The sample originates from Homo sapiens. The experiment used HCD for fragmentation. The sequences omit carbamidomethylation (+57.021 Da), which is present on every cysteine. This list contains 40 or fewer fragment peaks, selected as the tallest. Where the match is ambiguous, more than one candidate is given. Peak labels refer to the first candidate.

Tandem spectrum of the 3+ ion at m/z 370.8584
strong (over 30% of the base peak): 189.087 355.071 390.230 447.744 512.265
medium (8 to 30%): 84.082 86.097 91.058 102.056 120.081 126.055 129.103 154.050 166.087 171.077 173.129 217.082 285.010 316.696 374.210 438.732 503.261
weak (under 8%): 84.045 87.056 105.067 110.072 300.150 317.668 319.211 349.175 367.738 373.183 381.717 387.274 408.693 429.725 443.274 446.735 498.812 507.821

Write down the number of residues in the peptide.
9 residues in total.

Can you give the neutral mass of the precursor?
Computed: 1109.553 Da. Method: (m/z − 1.00728) × 3.

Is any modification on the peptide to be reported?
No, none to report.

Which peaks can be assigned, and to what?
y(1) +F = 166.09, y(6)^2+ = 390.23, y(7)^2+ +D = 447.74, y(8)^2+ +E = 512.27, b(2) +SE = 217.08, y(6)-NH3^2+ = 381.72, y(8)-H2O^2+ = 503.26, a(2) = 189.09, E-H2O immonium = 84.05, L/I immonium = 86.10, E immonium = 102.06, F immonium = 120.08

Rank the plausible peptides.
{"SEDSTRRLF": "99%"}

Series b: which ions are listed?
b2.